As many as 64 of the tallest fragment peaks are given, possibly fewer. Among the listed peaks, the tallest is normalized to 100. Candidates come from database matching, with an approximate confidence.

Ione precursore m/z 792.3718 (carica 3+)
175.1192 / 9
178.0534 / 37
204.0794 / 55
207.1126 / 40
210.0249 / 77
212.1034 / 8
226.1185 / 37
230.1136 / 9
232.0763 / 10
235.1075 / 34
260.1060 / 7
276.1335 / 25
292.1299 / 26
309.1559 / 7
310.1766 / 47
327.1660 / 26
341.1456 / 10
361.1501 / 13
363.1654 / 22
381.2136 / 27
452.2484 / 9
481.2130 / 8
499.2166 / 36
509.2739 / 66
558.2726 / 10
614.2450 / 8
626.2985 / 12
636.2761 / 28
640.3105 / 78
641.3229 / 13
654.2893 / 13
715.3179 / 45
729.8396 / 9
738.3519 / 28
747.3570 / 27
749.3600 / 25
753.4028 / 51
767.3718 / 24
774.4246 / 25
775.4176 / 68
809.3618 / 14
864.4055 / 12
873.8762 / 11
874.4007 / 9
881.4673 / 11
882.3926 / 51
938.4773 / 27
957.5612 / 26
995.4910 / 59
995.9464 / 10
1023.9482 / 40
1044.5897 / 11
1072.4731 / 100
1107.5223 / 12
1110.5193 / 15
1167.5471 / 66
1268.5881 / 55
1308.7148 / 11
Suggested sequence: YAGSFGAIDPQTGDGGQLMGAAYK - very high
Modifications: none
Molecular formula: C104H155N27O35S
Cleavages seen: 17 of 23
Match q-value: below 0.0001
Protein: Fe(3+)-pyochelin receptor (fptA, P42512)
Position in protein: 334-357
Precursor neutral mass: 2374.094 Da
Assignments: a_2 (207.1126), internal-QT-H2O (212.1034), internal-PQ (226.1185), internal-QT (230.1136), b_2 (235.1075), internal-MGA (260.1060), internal-FGA (276.1335), b_3 (292.1299), internal-PQT-H2O (309.1559), y_2 (310.1766), internal-PQT (327.1660), internal-DPQ (341.1456), b_4-H2O (361.1501), internal-AGSF (363.1654), y_3 (381.2136), y_4 (452.2484), internal-PQTGD (499.2166), y_5 (509.2739), y_13-NH3^2 (626.2985), b_7-H2O (636.2761), y_6 (640.3105), b_7 (654.2893), y_15-H2O^2 (738.3519), y_15^2 (747.3570), b_8-H2O (749.3600), y_7 (753.4028), b_8 (767.3718), b_9-H2O (864.4055), y_8 (881.4673), b_9 (882.3926), y_9 (938.4773), y_10 (995.4910), b_11 (1107.5223), y_11 (1110.5193), y_12 (1167.5471), y_13 (1268.5881)

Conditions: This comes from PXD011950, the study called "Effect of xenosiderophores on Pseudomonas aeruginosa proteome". Origin (species): Pseudomonas aeruginosa PAO1. The sample: strain: PAO1; material: cell lysate; medium: iron-starvation medium. Protein cleavage by trypsin. Recorded on Q Exactive.